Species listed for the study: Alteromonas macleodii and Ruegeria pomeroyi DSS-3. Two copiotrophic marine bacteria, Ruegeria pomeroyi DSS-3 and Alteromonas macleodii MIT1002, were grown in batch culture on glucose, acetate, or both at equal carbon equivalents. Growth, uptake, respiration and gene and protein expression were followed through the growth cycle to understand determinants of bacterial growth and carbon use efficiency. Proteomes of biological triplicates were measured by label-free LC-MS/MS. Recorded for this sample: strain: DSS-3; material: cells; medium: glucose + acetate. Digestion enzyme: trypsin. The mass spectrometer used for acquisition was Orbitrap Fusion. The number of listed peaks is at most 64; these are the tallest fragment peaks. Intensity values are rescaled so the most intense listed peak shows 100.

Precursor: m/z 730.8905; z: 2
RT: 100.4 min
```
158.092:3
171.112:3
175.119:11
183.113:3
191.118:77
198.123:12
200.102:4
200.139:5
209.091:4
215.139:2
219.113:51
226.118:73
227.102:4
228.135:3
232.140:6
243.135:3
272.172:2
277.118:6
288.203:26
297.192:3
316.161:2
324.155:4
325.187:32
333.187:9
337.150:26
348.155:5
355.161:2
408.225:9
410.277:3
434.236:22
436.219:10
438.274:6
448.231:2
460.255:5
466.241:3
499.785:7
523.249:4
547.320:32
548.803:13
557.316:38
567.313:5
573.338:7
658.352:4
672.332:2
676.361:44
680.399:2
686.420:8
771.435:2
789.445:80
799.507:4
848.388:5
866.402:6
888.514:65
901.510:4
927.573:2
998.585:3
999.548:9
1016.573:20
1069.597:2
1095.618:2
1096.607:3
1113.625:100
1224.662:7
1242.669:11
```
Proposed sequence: AFEPQVLELTTGR
Conf.: very high
Modifications: none
Mass error: -0.4 ppm
Matched intensity: 87%
Cleavages seen: 11 of 12
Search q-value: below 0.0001
From protein: Na(+)-translocating NADH-quinone reductase subunit C (nqrC, Q5LLI9)
Position in protein: 81-93
Protein's organism: Ruegeria pomeroyi
Neutral mass: 1459.766 Da
Labelled peaks: 158.092 y1-NH3; 175.119 y1; 191.118 a2; 198.123 int(PQ-CO); 200.139 int(QV-CO); 209.091 int(EP-H2O); 215.139 int(LT); 219.113 b2; 226.118 int(PQ); 227.102 int(EP); 228.135 int(QV); 232.140 y2; 243.135 int(LE); 277.118 int(FE); 316.161 y3-NH3; 325.187 int(PQV); 333.187 y3; 337.150 int(EPQ-H2O); 348.155 b3; 355.161 int(EPQ); 434.236 y4; 438.274 int(PQVL); 499.785 y9-H2O^2; 547.320 y5; 548.803 y10-NH3^2; 557.316 y10^2; 567.313 int(PQVLE); 658.352 y6-H2O; 672.332 b6; 676.361 y6; 680.399 int(PQVLEL); 771.435 y7-H2O; 789.445 y7; 888.514 y8; 999.548 y9-NH3; 1016.573 y9; 1095.618 y10-H2O; 1096.607 y10-NH3; 1113.625 y10; 1224.662 y11-H2O; 1242.669 y11